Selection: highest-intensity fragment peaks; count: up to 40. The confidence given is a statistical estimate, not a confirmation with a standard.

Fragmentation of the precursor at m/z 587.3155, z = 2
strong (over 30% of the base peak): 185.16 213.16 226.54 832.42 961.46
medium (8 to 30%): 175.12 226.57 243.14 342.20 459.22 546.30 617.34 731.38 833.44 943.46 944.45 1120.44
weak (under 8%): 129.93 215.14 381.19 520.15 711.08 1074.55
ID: VIETNAGNTVR - very high
Modified residues: none; Precursor mass error: +1.3 ppm; Explained intensity: 69%; Bonds covered: 7 of 10; Termini: one end was not made by the enzyme
Marked peaks:
ion	m/z
y1	175.12
y5	546.30
y6	617.34
y7	731.38
y8	832.42
y9	961.46
y10	1074.55
b2	213.16
b3	342.20
y9-H2O	943.46
y9-NH3	944.45
a2	185.16

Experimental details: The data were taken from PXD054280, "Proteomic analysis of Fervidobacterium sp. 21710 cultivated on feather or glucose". The sample: organism: Fervidobacterium sp; strain: DSM 21710; genome: CP126500. Digestion: trypsin. Instrument of acquisition: Orbitrap Exploris 480.